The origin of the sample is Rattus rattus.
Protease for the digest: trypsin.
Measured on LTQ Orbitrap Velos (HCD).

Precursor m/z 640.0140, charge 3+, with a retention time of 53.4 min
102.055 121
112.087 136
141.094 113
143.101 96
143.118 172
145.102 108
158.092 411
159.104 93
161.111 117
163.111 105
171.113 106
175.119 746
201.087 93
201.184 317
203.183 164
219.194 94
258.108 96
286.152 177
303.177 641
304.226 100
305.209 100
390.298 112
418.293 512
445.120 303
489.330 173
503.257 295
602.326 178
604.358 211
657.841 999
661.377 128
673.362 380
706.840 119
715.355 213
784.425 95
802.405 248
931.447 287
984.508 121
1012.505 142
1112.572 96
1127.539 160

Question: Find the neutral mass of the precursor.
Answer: In daltons, 1917.020, from (m/z − 1.00728) × 3.

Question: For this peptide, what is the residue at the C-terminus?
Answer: R, that is, arginine.

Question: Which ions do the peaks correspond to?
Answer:
175.12 y1+
303.18 y3+
503.26 y5+
602.33 y6+
673.36 y7+
802.41 y8+
931.45 y9+
657.84 y13++
715.36 y14++
418.29 b1+
489.33 b2+
604.36 b3+
661.38 b4+
158.09 y1-NH3+
286.15 y3-NH3+
1127.54 y11-NH3+
706.84 y14-NH3++
390.30 a1+
143.12 int. GL-CO
171.11 int. GL
201.09 int. EA
258.11 int. AEG
102.06 E immonium
112.09 R-NH3 immonium
305.21 intact tag

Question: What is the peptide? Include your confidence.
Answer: {"[iTRAQ8plex]-LAN[Deamidated]GLGREEAVAEGAR": 0.99}

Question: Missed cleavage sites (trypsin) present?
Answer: 1, on the C-terminal side of R7.

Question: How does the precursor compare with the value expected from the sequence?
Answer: The computed m/z is 640.0147; the error is therefore -1.1 ppm.

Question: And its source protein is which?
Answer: Interferon regulatory factor 2 binding protein 1 (Irf2bp1, D4AAZ8, Rattus norvegicus), residues 136 to 151.